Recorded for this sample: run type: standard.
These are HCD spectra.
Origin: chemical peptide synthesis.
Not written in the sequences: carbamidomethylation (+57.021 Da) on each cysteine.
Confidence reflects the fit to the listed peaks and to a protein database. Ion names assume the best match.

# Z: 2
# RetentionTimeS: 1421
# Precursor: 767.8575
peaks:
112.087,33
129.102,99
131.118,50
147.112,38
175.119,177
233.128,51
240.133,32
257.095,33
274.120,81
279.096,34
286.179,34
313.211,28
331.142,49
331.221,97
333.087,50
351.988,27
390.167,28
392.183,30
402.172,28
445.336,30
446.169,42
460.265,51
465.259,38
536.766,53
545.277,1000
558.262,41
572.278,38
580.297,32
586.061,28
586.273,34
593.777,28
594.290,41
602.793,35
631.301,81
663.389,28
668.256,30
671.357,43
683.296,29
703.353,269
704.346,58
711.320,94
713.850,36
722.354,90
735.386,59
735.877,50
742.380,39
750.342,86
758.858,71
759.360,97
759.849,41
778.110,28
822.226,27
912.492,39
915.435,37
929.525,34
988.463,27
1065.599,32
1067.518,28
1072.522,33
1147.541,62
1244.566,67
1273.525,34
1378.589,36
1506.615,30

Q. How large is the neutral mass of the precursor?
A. 1533.700 Da, which is the difference m/z − 1.00728 multiplied by 2.

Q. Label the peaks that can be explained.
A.
175.119,y1
331.221,y2
460.265,y3
929.525,y8
465.259,y8(2+)
545.277,y9(2+)
602.793,y10(2+)
631.301,y11(2+)
711.320,y12(2+)
274.120,b2
331.142,b3
446.169,b4
313.211,y2-H2O
572.278,y4-NH3
671.357,y5-NH3
742.380,y6-NH3
912.492,y8-NH3
1072.522,y9-NH3
536.766,y9-NH3(2+)
593.777,y10-H2O(2+)
1244.566,y11-NH3
758.858,parent-H2O(2+)
759.360,parent-NH3(2+)
333.087,internal CGD
112.087,imm(R-NH3)

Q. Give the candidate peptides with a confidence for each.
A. LCGDCGLAVEERR
Conf.: very strong

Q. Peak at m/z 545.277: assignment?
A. m/z 545.277 = y9(2+); the last 9 residues (CGLAVEERR), charge 2+.

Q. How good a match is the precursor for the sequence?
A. By calculation the m/z is 767.8587, which means an error of -1.5 ppm.

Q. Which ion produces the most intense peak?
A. The ion observed at m/z 545.277 is y9(2+). It represents the last 9 residues (CGLAVEERR), charge 2+.

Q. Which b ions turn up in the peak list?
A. b2, b3 and b4.